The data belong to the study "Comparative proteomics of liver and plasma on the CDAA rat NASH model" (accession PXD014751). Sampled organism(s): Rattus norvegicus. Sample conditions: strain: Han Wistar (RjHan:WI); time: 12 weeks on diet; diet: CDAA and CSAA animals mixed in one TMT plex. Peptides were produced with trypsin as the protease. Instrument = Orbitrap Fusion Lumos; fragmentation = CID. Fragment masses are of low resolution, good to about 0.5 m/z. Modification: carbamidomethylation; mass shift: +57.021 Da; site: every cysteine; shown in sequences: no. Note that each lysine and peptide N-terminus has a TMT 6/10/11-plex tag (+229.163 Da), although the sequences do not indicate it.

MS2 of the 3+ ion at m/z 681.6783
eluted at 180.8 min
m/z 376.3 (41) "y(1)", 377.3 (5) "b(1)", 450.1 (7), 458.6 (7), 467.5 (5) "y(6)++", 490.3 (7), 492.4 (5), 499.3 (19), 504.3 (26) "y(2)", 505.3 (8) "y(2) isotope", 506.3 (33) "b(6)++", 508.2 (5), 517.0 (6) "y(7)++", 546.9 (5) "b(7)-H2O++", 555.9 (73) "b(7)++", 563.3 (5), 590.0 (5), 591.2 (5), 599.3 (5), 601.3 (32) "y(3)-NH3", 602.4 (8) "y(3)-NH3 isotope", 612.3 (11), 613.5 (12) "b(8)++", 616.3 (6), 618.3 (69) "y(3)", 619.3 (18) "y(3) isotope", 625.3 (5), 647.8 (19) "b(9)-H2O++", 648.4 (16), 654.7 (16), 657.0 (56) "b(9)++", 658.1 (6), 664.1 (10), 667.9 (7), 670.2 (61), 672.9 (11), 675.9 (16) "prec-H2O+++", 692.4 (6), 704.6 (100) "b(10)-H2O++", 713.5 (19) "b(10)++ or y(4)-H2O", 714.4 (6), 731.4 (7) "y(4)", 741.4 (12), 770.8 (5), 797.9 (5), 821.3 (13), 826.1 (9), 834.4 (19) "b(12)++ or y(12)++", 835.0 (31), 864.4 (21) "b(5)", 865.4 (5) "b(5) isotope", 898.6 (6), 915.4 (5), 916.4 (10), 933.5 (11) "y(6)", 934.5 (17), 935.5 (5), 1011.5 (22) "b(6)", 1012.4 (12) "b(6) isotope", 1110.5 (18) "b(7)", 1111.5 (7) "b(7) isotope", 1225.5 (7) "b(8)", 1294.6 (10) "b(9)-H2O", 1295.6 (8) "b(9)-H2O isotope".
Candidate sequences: {"M(+15.99)GDEWFVDSLNQK": "90%", "MGDEW(+15.99)FVDSLNQK": "5%"}
Modified residues: oxidation on M1
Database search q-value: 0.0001
Precursor neutral mass: 2042.013 Da
Order taken from the database: G2-W5